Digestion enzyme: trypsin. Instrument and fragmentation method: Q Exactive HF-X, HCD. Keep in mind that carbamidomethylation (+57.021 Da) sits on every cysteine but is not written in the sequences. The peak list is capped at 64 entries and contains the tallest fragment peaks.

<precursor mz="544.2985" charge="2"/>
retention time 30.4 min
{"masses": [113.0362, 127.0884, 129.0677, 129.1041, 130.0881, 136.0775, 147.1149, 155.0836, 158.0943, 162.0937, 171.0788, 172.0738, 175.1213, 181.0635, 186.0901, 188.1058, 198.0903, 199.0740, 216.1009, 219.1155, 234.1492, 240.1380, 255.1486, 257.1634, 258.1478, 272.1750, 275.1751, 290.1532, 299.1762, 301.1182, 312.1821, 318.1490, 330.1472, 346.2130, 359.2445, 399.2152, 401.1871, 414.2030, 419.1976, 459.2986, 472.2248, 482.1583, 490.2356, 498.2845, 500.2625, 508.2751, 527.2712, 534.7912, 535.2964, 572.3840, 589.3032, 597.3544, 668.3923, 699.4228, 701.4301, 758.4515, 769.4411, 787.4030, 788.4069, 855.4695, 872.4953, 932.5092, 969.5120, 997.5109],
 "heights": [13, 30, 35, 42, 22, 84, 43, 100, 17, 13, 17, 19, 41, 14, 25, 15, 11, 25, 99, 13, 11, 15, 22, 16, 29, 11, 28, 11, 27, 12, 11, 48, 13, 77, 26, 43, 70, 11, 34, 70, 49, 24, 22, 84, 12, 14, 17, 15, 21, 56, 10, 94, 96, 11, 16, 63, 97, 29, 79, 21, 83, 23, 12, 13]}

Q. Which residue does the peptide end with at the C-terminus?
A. K = lysine.

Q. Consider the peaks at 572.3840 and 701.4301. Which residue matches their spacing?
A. It works out to 129.0461, which fits glutamate (E) (residue mass 129.0426).

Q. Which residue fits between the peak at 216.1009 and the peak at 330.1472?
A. A residue mass of 114.0429, that of asparagine (N), matches the observed gap of 114.0463.

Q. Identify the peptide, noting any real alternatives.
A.
1. TNNGEILAQK: confident, 99%

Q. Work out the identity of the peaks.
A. 129.1041 -> y1-H2O, 130.0881 -> y1-NH3, 147.1149 -> y1, 188.1058 -> a2, 198.0903 -> b2-H2O, 199.0740 -> b2-NH3, 216.1009 -> b2, 257.1634 -> y2-H2O, 258.1478 -> y2-NH3, 275.1751 -> y2, 301.1182 -> int. NGE, 330.1472 -> b3, 346.2130 -> y3, 414.2030 -> int. NGEI, 459.2986 -> y4, 535.2964 -> parent-H2O++, 572.3840 -> y5, 701.4301 -> y6, 758.4515 -> y7, 855.4695 -> y8-NH3, 872.4953 -> y8, 969.5120 -> y9-NH3

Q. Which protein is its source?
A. Cof-type HAD-IIB family hydrolase (CKN69_10775, A0A7Z8CZ83, Carnobacterium divergens), residues 76 to 85.

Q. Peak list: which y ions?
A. y1, y2, y3, y4, y5, y6, y7 and y8.